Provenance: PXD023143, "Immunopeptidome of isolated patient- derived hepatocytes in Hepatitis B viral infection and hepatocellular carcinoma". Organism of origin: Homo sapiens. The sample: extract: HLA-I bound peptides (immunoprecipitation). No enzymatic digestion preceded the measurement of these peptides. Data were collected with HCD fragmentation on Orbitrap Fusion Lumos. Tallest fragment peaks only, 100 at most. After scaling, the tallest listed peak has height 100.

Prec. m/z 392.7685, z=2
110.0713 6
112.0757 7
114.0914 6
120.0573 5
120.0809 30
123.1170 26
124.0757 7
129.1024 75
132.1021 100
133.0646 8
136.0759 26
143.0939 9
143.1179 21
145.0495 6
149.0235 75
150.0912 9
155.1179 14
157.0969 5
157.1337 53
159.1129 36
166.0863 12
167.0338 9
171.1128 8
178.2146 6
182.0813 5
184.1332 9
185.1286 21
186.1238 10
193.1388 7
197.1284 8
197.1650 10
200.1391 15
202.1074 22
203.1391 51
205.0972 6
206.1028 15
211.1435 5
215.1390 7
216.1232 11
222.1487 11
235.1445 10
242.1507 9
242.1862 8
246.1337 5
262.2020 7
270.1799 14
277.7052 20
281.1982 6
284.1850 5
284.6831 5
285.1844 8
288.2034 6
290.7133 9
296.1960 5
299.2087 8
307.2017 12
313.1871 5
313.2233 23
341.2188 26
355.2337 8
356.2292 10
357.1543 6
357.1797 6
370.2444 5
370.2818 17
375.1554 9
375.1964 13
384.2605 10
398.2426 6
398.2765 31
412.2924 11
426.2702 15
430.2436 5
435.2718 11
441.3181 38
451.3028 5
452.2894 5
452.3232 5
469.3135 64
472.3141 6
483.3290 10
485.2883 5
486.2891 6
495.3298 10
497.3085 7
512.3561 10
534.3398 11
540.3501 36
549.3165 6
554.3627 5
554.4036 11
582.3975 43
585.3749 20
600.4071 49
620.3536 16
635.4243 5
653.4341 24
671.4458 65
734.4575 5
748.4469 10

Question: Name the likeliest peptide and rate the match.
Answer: LAKVGIAL
Confidence: 0.99

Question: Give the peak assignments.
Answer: {"114.0914": "y1-H2O", "132.1021": "y1", "157.1337": "a2", "185.1286": "b2", "203.1391": "y2", "242.1507": "int. GIA", "270.1799": "int. VGI", "296.1960": "b3-NH3", "299.2087": "int. AKV", "313.2233": "b3", "341.2188": "int. VGIA", "355.2337": "y4-H2O", "356.2292": "int. AKVG", "398.2765": "int. KVGI", "412.2924": "b4", "441.3181": "a5", "451.3028": "b5-H2O", "452.2894": "b5-NH3", "469.3135": "b5", "472.3141": "y5", "554.4036": "a6", "582.3975": "b6", "600.4071": "y6", "635.4243": "b7-H2O", "653.4341": "b7", "671.4458": "y7"}

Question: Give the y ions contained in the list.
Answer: y1, y2, y5, y6 and y7.

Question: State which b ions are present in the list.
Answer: b2, b3, b4, b5, b6 and b7.

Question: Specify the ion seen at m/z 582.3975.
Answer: What appears at m/z 582.3975 is b6, namely the first 6 residues (LAKVGI), charge 1+.

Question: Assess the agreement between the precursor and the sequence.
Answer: Using the theoretical m/z of 392.7682, one obtains an error of +0.8 ppm.